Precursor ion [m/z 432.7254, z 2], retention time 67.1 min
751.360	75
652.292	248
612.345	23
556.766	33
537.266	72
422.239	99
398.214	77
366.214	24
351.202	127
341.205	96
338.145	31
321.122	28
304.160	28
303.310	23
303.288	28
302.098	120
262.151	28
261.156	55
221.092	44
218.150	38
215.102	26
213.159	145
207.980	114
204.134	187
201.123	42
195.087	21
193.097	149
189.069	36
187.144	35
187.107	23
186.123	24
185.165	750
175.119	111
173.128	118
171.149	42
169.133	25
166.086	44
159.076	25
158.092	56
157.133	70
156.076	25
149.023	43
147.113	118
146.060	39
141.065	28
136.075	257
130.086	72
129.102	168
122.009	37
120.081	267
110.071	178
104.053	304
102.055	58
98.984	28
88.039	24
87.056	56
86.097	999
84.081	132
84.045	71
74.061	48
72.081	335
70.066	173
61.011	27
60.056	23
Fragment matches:
ion	m/z
imm(L/I)	86.097
a2	185.165
imm(V)	72.081
imm(F)	120.081
y6	652.292
y2	204.134
y1-H2O	129.102
b2	213.159
imm(K-NH3)	84.081
y3	351.202
int(DDA)	302.098
y1	147.113
y4	422.239
y7	751.360
y5	537.266
y1-NH3	130.086
int(VD)	215.102
imm(D)	88.039
y2-H2O	186.123
y2-NH3	187.107
Proposed sequence: LVDDAFGK
Probability correct: 99%
Could also be: none close
Chemical formula: C39H61N9O13; Share of listed intensity explained: 59%; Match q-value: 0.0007; Source protein: Integrator complex subunit 4 (Ints4, Q8CIM8); Position in protein: 280-287; Species: Mus musculus; Residues the ladder does not order: none

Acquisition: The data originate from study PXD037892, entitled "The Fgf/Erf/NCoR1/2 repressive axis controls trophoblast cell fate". The biological material was derived from Mus musculus. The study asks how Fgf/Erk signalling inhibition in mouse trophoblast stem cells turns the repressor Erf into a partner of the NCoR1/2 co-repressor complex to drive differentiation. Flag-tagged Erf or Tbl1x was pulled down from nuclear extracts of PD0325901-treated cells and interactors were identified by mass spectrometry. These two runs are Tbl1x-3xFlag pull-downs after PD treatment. Anti-FLAG M2 co-immunoprecipitation from nuclear extracts of Tbl1x-3xFlag trophoblast stem cells; on-bead trypsin/LysC digestion; nano RSLC coupled to Orbitrap Fusion Lumos or Q Exactive HF. Recorded for this sample: strain: TSGFP trophoblast stem cell line; material: trophoblast stem cells; genotype: Tbl1x-3xFlag overexpression; treatment: PD0325901; dose: 3 µM; extract: anti-FLAG co-immunoprecipitation of nuclear extract, on-bead digest; method: Q Exactive HF. Enzymatic digestion was performed using trypsin. Ion dissociation was performed by HCD.